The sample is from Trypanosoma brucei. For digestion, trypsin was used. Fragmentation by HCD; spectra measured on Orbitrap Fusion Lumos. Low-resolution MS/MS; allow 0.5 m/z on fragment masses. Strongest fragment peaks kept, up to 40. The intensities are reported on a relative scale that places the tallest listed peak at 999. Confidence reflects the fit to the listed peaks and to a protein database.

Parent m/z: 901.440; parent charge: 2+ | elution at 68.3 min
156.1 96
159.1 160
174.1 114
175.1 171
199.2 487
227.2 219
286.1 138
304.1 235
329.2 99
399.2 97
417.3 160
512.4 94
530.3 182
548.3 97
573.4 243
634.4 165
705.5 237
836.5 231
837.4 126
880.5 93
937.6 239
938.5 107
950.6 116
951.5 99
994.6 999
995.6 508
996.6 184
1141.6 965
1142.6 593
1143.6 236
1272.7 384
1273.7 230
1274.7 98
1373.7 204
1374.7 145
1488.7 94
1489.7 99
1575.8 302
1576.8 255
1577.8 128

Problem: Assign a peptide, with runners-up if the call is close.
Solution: LLSDTMFGTMASC[+57.0215]VIR, probability 99%

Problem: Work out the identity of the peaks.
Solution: y1 (175.1); a2 (199.2); b2 (227.2); b5-18 (512.4); b5 (530.3); y5 (634.4); y6 (705.5); y7 (836.5); y7 13C (837.4); y8 (937.6); y8 13C (938.5); y9 (994.6); y9 13C (995.6); y10 (1141.6); y10 13C (1142.6); y11 (1272.7); y11 13C (1273.7); y12 (1373.7); y12 13C (1374.7); y13 (1488.7); y13 13C (1489.7); y14 (1575.8); y14 13C (1576.8)

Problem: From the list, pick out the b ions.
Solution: b2 and b5.